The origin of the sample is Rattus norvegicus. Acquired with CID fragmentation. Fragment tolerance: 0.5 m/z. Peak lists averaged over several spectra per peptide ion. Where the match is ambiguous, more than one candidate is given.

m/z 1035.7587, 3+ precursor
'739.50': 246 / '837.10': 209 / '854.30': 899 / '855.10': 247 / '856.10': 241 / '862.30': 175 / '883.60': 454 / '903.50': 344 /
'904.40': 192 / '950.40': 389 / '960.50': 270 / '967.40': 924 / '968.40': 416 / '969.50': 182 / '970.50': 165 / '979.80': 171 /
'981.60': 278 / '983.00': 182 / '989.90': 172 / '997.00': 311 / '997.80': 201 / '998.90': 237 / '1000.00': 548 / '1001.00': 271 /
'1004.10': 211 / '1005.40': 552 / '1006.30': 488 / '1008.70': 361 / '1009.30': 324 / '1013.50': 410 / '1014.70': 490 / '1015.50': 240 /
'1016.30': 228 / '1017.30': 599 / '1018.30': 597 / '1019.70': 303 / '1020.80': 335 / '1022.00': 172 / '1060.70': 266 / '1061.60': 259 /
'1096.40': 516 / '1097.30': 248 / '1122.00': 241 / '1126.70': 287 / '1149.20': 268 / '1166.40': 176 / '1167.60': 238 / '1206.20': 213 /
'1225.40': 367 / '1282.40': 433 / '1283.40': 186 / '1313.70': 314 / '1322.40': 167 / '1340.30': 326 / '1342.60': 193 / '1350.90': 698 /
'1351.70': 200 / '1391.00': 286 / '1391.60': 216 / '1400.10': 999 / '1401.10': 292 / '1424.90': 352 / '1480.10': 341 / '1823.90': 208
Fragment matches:
| m/z | ion |
|---|---|
| 854.30 | y7 |
| 967.40 | y8 +I |
| 1167.60 | y10 +SI |
| 1282.40 | y11 +D |
| 883.60 | y16++ |
| 1005.40 | y18++ +ED |
| 1096.40 | b9 |
| 1225.40 | b10 +E |
| 1340.30 | b11 +D |
| 1013.50 | b18++ |
| 1206.20 | y21-H2O++ |
| 903.50 | b16-H2O++ |
| 1322.40 | b11-H2O or y23++ |
| 1350.90 | y24++ or b24++ |
| 1480.10 | b26++ or y26++ |
| 968.40 | y8 isotope |
| 1097.30 | b9 isotope |
| 1283.40 | y11 isotope |
Interpretation: FC(+57.02)PGSQC(+57.02)C(+57.02)VEDGPESIDSIIDM(+15.99)DAVC(+57.02)K (confidence 0.99)
Modified residues: carbamidomethylation on C2, carbamidomethylation on C7, carbamidomethylation on C8, oxidation on M22 and carbamidomethylation on C26 | Bonds covered: 8 of 26 | Order taken from the database: F1-V9, G12-I16, D21-K27